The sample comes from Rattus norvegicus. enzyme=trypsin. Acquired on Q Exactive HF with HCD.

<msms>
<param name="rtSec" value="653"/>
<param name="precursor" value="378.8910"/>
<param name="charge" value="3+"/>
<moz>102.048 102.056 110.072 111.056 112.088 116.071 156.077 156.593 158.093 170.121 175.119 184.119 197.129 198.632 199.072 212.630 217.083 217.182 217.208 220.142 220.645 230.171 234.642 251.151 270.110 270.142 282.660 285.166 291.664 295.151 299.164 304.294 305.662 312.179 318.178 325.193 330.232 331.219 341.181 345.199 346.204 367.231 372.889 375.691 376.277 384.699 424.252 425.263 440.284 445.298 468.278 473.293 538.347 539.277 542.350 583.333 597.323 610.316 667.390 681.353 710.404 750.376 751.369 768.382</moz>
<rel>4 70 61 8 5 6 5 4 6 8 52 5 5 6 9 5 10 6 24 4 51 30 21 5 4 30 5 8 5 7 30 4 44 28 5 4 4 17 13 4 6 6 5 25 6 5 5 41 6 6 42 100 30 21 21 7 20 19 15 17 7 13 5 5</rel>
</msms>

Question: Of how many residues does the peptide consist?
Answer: Residues: 7.

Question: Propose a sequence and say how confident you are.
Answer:
- (+229.16)-THELLHR	99%

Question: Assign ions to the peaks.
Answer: imm E 102.056; imm H 110.072; imm R-NH3 112.088; y2^2+ 156.593; y1-NH3 158.093; y1 175.119; intact tag 230.171; b2^2+ 234.642; y2-NH3 295.151; b3^2+ 299.164; y2 312.179; y5-H2O^2+ 325.193; b1 331.219; precursor-H2O^3+ 372.889; y3 425.263; a2 440.284; b2 468.278; y4 538.347; b3 597.323; y5 667.390; b4 710.404

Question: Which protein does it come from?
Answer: AP-3 complex subunit beta (Ap3b1, A0ABK0LIE5), residues 872 to 878.

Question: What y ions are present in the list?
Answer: y1, y2, y3, y4 and y5.

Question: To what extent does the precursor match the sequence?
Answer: Calculated m/z 378.8909 implies an error of +0.3 ppm.

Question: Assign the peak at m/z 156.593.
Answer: Identity of m/z 156.593: y2^2+ - the last 2 residues (HR), charge 2+.